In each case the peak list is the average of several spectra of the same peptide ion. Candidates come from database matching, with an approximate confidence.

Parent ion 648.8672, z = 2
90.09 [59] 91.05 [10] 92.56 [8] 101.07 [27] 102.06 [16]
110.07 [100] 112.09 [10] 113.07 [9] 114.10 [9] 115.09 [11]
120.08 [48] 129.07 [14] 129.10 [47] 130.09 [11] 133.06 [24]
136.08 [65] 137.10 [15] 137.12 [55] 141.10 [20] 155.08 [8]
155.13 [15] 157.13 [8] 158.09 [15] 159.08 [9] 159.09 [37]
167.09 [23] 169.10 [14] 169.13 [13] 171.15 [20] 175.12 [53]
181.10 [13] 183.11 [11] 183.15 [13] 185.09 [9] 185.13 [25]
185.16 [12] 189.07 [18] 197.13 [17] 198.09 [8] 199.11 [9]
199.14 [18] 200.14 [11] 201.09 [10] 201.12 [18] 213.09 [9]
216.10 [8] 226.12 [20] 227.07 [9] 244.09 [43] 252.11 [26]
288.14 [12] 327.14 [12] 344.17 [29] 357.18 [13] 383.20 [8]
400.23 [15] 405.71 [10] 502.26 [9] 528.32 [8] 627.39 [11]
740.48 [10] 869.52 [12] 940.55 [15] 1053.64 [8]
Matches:
  DQLAEIVKPQR [99%]
Modified residues: none; Intensity explained: 23%; Protein's organism: Escherichia coli
Assignments: 101.07 immonium Q, 102.06 immonium E, 112.09 immonium R-NH3, 158.09 y1-NH3, 175.12 y1, 216.10 a2, 227.07 b2-NH3, 244.09 b2, 357.18 b3, 383.20 y3-NH3, 400.23 y3, 528.32 y4, 627.39 y5, 740.48 y6, 869.52 y7, 940.55 y8, 1053.64 y9

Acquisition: The sample was obtained from Escherichia coli. Peptides were fragmented with HCD.